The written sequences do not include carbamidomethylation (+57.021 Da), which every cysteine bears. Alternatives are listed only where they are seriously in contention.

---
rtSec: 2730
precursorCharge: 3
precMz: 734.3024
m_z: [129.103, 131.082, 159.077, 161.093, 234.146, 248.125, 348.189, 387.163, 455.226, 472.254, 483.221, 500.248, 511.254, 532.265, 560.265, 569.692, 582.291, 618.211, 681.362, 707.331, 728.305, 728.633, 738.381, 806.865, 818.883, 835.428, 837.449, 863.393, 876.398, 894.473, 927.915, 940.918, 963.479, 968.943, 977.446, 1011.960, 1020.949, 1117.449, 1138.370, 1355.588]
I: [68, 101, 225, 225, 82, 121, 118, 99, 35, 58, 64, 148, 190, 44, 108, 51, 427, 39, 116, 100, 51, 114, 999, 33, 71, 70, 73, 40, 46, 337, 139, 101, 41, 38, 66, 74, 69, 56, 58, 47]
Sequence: CCEDGMRDNPMKFPCQR
Probability: 99%
Modified residues: only the fixed ones | Molecular formula: C86H137N29O29S5 | Calculated mass: 2199.8741 Da | Precursor error: +5.1 ppm | Explained intensity: 16% | Bonds covered: 7 of 16 | Organism: Bos taurus
Fragment assignments:
532.265 y8^2
560.265 y4
569.692 b9^2
707.331 y5
728.305 prec-H2O^3
728.633 prec-NH3^3
818.883 y13^2
835.428 y6
876.398 y14^2
940.918 y15^2
1138.370 b9

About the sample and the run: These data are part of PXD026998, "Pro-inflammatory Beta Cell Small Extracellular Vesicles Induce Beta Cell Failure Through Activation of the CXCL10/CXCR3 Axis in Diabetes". Sample species: Mus musculus. Proteolytic enzyme: trypsin. Mass spectrometer Orbitrap Fusion Lumos, fragmentation HCD.